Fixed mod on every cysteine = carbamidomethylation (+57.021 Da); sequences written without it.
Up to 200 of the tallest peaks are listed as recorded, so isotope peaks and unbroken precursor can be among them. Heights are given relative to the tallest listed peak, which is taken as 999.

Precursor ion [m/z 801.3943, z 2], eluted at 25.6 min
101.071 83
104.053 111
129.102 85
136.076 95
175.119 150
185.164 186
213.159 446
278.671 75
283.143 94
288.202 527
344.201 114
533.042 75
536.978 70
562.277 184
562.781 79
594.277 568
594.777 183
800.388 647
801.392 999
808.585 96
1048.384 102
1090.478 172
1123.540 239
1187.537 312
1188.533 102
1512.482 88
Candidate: VLMAPPSM(ox)VNNEQR
Confidence in the match: strong
Other contenders: none in contention
Modified residues: oxidation on M8
Elemental formula: C66H112N20O22S2
Theoretical neutral mass: 1600.7701 Da
Matched intensity: 67%
Bonds covered: 5 of 13
Protein: Exportin-4 (XPO4, Q9C0E2)
Protein positions: 21-34
Fragment matches: 801.392 (parent(2+)), 594.277 (y10(2+)), 213.159 (b2), 1187.537 (y10), 1123.540 (y10-64), 185.164 (a2), 562.277 (y10-64(2+)), 594.777 (y10(2+) iso1), 1090.478 (y9), 175.119 (y1), 344.201 (b3), 104.053 (M immonium), 1188.533 (y10 iso1), 101.071 (Q immonium), 562.781 (y10-64(2+) iso1)

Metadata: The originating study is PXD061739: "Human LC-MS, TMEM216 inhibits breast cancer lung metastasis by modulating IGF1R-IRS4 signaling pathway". Taxonomy: Homo sapiens. Anti-Flag affinity purification from Flag-TMEM216 293FT cell extracts, SDS-PAGE with Coomassie staining, band excision, trypsin digestion, nanoLC-MS/MS on Q Exactive, MASCOT search. Sample details: strain: 293FT; material: cells; genotype: Flag-TMEM216 expression; treatment: Flag pull-down, bait TMEM216; extract: anti-Flag affinity eluate, SDS-PAGE gel band. Protease: trypsin. MS/MS on Q Exactive, fragmentation by HCD.